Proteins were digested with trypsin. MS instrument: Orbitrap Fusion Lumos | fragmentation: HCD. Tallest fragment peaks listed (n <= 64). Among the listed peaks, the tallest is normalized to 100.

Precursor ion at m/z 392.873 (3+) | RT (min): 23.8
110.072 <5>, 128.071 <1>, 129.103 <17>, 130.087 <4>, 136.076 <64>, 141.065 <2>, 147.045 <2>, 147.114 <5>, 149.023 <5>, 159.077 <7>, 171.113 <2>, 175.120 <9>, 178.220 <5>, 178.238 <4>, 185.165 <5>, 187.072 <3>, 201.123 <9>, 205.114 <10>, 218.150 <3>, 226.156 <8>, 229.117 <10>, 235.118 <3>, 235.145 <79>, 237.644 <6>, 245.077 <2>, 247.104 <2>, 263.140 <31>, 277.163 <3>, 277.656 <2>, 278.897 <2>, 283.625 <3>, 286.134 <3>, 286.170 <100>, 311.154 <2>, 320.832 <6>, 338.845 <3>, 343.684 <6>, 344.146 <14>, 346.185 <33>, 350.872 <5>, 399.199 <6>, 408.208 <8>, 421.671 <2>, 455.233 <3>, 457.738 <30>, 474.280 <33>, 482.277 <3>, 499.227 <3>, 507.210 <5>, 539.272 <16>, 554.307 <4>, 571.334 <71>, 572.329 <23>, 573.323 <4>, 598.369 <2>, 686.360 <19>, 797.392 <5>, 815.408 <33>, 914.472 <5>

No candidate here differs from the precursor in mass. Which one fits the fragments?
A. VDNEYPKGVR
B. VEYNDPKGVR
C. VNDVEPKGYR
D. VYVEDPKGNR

Option D, VYVEDPKGNR. Matched b and y ions stand at 2 for A, 3 for B, 2 for C and 14 for D.

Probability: 99%
Fragment assignments: 136.076 immonium Y, 175.120 y1, 201.123 internal VE-CO, 226.156 internal PK, 229.117 internal VE, 235.145 a2, 237.644 y4²⁺, 245.077 internal ED, 263.140 b2, 277.656 y5-NH3²⁺, 286.170 y5²⁺, 343.684 y6²⁺, 344.146 internal VED, 346.185 y3, 399.199 y7-H2O²⁺, 408.208 y7²⁺, 457.738 y8²⁺, 474.280 y4, 507.210 internal YVED, 539.272 y9²⁺, 554.307 y5-NH3, 571.334 y5, 686.360 y6, 797.392 y7-H2O, 815.408 y7, 914.472 y8